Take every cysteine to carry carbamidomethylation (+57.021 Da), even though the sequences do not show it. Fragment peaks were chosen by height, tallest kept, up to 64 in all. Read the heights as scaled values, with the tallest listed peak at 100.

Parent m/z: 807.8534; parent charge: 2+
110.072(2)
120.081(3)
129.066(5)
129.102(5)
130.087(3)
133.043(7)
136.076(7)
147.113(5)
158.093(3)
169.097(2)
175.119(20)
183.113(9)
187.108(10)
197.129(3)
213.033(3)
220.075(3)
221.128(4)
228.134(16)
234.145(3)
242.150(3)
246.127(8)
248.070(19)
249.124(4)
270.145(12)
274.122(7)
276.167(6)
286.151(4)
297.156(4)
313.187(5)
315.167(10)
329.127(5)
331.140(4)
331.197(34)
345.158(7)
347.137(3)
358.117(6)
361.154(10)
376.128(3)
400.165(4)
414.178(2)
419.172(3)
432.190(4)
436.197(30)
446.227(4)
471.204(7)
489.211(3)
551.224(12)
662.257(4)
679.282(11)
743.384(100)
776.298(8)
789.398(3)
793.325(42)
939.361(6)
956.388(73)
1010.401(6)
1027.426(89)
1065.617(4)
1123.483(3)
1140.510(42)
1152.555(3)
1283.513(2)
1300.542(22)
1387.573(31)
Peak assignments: 129.066 b2, 133.043 immonium C(cam), 136.076 immonium Y, 158.093 y1-NH3, 169.097 internal VS-H2O, 175.119 y1, 187.108 internal VS, 220.075 internal SC-CO, 228.134 b3, 246.127 internal CL-CO, 248.070 internal SC, 274.122 internal CL, 276.167 y2, 297.156 b4-H2O, 315.167 b4, 329.127 internal VSC-H2O, 345.158 internal CLA, 347.137 internal VSC, 361.154 internal SCL, 419.172 y3-NH3, 432.190 internal SCLA, 436.197 y3, 551.224 y4, 662.257 y5-NH3, 679.282 y5, 776.298 y6-NH3, 793.325 y6, 939.361 y7-NH3, 956.388 y7, 1010.401 y8-NH3, 1027.426 y8, 1123.483 y9-NH3, 1140.510 y9, 1283.513 y10-NH3, 1300.542 y10, 1387.573 y11
What it could be:
#1 GAVSCLAYNQDCTR: 99%
Mods: only the fixed ones
Theoretical neutral mass: 1613.6926 Da
Precursor error: -0.2 ppm
Matched intensity: 69%
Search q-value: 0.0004
Neutral mass: 1613.692 Da
Residues whose order the peaks leave open: G1-A2

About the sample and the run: The study's record names Spodoptera frugiperda and Trichoplusia ni. Sample conditions: strain: Sf21; material: cells; extract: tryptic peptides, high pH reversed-phase prefractionated; method: MaxQuant Andromeda peak list, HCD FTMS. Enzyme: trypsin. Charge deconvolution was applied to those fragments whose charge was readable.